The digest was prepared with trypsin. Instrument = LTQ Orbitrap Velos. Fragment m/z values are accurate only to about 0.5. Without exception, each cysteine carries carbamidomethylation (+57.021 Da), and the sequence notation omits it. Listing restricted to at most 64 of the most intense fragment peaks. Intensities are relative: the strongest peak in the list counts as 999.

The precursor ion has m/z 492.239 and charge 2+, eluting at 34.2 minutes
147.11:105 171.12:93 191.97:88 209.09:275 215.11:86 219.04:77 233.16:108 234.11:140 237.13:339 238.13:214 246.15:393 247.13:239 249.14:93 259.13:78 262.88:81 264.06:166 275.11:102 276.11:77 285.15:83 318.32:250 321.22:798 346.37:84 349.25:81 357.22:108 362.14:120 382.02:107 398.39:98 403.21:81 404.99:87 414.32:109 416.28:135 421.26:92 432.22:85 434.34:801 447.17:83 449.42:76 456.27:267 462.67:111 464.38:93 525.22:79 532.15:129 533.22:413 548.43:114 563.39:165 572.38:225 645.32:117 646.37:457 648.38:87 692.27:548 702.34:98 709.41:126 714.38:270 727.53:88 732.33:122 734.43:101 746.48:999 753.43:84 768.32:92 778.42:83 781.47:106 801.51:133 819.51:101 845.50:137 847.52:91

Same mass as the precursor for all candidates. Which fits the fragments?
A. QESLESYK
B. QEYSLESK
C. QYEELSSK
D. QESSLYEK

C fits best. b and y ions matched in the spectrum: 2 for A, 4 for B, 8 for C and 3 for D.

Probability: 99%
Interpreted peaks:
  147.11 y1
  234.11 y2
  275.11 b2-NH3
  321.22 y3
  403.21 b3-H2O
  416.28 y4-H2O
  421.26 b3
  434.34 y4
  533.22 b4-NH3
  563.39 y5
  645.32 b5-H2O
  692.27 y6
  732.33 b6-H2O